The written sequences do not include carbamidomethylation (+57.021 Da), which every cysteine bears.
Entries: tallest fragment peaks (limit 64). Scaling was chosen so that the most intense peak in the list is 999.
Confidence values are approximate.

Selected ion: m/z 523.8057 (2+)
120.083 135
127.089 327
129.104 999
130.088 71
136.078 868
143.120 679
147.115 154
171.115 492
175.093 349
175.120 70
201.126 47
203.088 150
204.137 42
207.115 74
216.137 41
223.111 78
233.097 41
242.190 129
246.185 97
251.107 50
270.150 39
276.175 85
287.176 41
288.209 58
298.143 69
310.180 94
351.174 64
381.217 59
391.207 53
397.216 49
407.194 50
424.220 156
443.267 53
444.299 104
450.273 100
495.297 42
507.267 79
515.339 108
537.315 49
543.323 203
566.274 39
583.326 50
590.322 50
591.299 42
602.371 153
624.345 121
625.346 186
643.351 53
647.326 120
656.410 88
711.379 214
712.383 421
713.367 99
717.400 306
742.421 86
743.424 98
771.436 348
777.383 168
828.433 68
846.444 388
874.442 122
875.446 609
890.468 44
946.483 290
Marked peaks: y1 (147.115), y2 (246.185), y5 (543.323), y6 (656.410), y7 (771.436), y8^2 (450.273), b2 (276.175), b3 (391.207), y1-18 (129.104), y1-17 (130.088), immonium F (120.083)
First choice: FKDLPAEVK
Confidence in the match: 90%
Modified residues: none
Elemental formula: C49H79N11O14
Calculated monoisotopic mass: 1045.5808 Da
Intensity explained: 22%
From protein: Putative transcriptional regulator (NifA/NtrC family), LevR (BTBSAS_40058, A0A1D2KTN0)
Protein's organism: Brochothrix thermosphacta
Precursor neutral mass: 1045.597 Da
Apparently also in the isolation window: VAYSSINYK [z=2] - b2 (171.115), y2 (310.180), y4 (537.315), y5 (624.345), y6 (711.379), y7 (874.442)

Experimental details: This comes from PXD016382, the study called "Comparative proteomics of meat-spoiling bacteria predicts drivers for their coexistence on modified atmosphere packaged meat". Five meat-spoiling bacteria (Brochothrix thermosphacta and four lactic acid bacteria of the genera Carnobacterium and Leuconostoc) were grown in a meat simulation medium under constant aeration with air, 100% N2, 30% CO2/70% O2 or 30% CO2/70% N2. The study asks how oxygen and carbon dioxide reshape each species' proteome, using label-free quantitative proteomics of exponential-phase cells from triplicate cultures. The sample: material: bacterial cells; medium: meat simulation medium; time: exponential growth phase. Digestion: trypsin. These are HCD spectra acquired on Q Exactive HF-X.